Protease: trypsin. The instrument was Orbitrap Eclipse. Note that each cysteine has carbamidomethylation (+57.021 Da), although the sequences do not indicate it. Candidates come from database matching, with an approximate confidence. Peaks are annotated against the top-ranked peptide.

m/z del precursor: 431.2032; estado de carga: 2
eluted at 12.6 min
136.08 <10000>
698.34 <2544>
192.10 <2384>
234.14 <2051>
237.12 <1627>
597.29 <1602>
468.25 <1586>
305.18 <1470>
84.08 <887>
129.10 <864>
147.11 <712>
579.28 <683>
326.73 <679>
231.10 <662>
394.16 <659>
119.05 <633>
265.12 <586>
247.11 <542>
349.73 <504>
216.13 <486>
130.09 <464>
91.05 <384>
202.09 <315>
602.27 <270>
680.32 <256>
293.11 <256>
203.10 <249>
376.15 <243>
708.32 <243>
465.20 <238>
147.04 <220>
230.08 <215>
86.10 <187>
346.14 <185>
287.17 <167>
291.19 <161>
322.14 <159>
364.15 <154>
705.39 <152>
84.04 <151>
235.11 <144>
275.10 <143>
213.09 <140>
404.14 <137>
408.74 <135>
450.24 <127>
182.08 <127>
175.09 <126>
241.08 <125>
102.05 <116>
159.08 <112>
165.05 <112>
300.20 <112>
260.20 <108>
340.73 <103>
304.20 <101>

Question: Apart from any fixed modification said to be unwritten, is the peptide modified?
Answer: No, none.

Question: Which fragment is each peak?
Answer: 147.11 [y1+], 234.14 [y2+], 305.18 [y3+], 468.25 [y4+], 597.29 [y5+], 698.34 [y6+], 265.12 [b2+], 394.16 [b3+], 129.10 [y1-H2O+], 130.09 [y1-NH3+], 216.13 [y2-H2O+], 287.17 [y3-H2O+], 450.24 [y4-H2O+], 579.28 [y5-H2O+], 680.32 [y6-H2O+], 247.11 [b2-H2O+], 376.15 [b3-H2O+], 237.12 [a2+], 159.08 [internal-AS], 203.10 [internal-TE-CO], 213.09 [internal-TE-H2O], 231.10 [internal-TE], 235.11 [internal-YA], 275.10 [internal-EY-H2O], 293.11 [internal-EY], 322.14 [internal-YAS], 346.14 [internal-EYA-H2O], 364.15 [internal-EYA], 465.20 [internal-TEYA], 84.04 [imm E-H2O], 84.08 [imm K-NH3], 102.05 [imm E], 136.08 [imm Y]

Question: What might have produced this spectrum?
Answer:
#1 YTEYASK: high

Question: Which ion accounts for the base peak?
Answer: Assignment for m/z 136.08: imm Y, i.e. the immonium ion of tyrosine.

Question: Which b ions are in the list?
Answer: b2 and b3.